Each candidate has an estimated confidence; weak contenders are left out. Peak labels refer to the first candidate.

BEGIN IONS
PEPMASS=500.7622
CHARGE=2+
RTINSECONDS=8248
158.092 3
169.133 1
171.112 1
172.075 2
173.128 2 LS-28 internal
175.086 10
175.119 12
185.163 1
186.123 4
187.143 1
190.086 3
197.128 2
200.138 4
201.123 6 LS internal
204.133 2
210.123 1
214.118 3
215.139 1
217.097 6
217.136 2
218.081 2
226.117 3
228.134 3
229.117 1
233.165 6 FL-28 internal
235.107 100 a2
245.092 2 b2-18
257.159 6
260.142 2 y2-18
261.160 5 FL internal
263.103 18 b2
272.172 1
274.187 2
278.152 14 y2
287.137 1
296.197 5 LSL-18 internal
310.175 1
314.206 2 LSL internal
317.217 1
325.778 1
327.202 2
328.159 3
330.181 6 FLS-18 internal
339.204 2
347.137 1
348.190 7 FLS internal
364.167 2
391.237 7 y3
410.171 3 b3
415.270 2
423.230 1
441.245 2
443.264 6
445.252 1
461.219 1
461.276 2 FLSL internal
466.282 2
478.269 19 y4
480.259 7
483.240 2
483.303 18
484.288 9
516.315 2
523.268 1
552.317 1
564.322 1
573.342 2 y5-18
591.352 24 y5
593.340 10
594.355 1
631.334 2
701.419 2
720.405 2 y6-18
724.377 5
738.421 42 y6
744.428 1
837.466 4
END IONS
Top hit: DFFLSLMK
ID confidence: 0.99
Modifications: none
Molecular formula: C48H73N9O12S
Theoretical neutral mass: 999.5099 Da
Matched intensity: 61%
Protein match: Activator of (R)-2-hydroxyglutaryl-CoA dehydratase (aq_276, O66632)
Residues: 136-143
Species: Aquifex aeolicus
Precursor neutral mass: 999.510 Da
Stretches of unproven order: D1-F2, M7-K8

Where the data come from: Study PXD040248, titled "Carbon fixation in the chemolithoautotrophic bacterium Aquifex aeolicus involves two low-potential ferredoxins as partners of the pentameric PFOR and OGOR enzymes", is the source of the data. Species: Aquifex aeolicus. For digestion, trypsin was used. Spectra were acquired by HCD fragmentation; the instrument was Q Exactive.